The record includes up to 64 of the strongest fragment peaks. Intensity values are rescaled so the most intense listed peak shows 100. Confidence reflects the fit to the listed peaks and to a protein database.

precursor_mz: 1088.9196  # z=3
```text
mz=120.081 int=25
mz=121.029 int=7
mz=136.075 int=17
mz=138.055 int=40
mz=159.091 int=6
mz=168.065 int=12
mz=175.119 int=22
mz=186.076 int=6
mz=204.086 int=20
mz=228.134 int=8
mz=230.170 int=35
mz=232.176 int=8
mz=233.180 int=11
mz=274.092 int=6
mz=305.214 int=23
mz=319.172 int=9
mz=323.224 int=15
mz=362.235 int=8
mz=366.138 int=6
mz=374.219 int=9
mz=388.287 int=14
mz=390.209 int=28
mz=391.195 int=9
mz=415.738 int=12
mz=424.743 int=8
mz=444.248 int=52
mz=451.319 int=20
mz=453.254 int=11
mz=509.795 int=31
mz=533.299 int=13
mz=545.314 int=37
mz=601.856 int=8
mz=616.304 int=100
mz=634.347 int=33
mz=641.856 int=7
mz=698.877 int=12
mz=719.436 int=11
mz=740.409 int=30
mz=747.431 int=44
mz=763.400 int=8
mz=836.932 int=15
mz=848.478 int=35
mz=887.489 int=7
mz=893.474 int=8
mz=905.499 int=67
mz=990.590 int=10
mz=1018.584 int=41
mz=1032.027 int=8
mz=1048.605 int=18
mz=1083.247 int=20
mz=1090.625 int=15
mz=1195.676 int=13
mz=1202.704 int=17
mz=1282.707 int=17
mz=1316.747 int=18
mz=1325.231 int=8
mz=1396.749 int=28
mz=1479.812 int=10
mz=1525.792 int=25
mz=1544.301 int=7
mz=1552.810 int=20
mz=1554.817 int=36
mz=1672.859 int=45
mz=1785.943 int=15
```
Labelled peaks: 175.119: y1 +R, 319.172: y3 +GS, 390.209: y4 +A, 616.304: y6 +PE, 1048.605: y7 +K(tmtpro), 1195.676: y8 +F, 1282.707: y9 +S, 641.856: y9^2, 1396.749: y10 +N, 698.877: y10^2, 1525.792: y11 +E, 763.400: y11^2, 1672.859: y12 +F, 836.932: y12^2, 1785.943: y13 +I, 893.474: y13^2, 1032.027: y15^2 +NY, 362.235: b1 +(tmtpro)-G, 533.299: b3 +GN, 634.347: b4 +T, 747.431: b5 +L, 848.478: b6 +T, 905.499: b7 +G, 1018.584: b8 +L, 1202.704: b10 +AL, 1316.747: b11 +N, 1479.812: b12 +Y, 1325.231: b19^2, 887.489: b7-H2O, 719.436: a5, 990.590: a8, 1083.247: parent-NH3^3, 228.134: internal LN, 391.195: internal LNY, 120.081: immonium F, 136.075: immonium Y, 305.214: intact tag
Peptide: (tmtpro)-GGNTLTGLALNYIFENSFK(tmtpro)PEAGSR
How sure: 0.99
Modifications: a TMTpro tag on the N-terminus and a TMTpro tag on K19; Explained intensity: 62%; Bond coverage: 20 of 24; Protein match: Collagen alpha-1(XIV) chain (COL14A1, Q05707); Position in protein: 232-256; Organism: Homo sapiens; Observed mass: 3263.737 Da

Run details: In terms of species, the sample is from Homo sapiens. Digestion: trypsin. Spectra were acquired by HCD fragmentation; the instrument was Orbitrap Exploris 480.